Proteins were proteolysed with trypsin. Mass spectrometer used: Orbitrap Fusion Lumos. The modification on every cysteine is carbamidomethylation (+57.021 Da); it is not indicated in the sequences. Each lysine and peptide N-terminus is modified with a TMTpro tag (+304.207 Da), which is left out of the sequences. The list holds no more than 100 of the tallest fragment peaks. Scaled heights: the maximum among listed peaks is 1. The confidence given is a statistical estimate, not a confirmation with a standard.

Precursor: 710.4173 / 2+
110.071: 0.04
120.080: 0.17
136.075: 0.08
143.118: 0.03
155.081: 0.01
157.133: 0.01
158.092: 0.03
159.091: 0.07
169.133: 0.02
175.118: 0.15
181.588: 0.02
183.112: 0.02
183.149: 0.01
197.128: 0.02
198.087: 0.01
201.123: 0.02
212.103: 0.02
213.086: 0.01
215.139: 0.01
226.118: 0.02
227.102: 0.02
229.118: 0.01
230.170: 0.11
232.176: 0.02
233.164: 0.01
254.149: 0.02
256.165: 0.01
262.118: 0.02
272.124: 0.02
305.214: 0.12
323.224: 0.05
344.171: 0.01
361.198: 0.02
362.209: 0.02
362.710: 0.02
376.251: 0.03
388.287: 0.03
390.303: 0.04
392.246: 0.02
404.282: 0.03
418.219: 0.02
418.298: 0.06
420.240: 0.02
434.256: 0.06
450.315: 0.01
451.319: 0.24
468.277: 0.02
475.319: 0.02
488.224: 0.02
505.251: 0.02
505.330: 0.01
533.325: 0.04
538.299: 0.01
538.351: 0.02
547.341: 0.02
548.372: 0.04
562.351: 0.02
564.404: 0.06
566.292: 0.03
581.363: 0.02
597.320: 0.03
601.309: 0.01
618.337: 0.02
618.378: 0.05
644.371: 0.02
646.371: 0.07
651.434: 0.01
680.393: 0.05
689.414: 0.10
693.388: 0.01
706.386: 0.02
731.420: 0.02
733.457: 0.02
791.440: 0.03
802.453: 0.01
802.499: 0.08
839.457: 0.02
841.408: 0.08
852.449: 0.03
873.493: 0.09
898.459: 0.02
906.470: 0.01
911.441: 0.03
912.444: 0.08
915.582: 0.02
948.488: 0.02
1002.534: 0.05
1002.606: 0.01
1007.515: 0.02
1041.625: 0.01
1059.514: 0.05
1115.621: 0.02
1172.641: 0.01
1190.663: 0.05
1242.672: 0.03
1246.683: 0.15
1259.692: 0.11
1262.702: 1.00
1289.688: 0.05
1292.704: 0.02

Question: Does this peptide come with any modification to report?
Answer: No, nothing to report.

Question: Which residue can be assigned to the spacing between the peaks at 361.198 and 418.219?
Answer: That is a gap of 57.021, so it matches glycine (G) (residue mass 57.021).

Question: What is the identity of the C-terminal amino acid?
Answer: That is arginine (R).

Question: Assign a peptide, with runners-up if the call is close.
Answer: LEAAILSGWR
Posterior probability: 99%

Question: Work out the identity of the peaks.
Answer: y1-NH3 at 158.092 | immonium W at 159.091 | y1 at 175.118 | cleaved tag at 305.214 | y2-NH3 at 344.171 | y2 at 361.198 | a1 at 390.303 | y3 at 418.219 | b1 at 418.298 | y4-NH3 at 488.224 | y4 at 505.251 | b2 at 547.341 | y5-NH3 at 601.309 | y5 at 618.337 | b3 at 618.378 | b4 at 689.414 | y6 at 731.420 | y7 at 802.453 | b5 at 802.499 | y8 at 873.493 | b6 at 915.582 | y9 at 1002.534 | b7 at 1002.606 | b8-H2O at 1041.625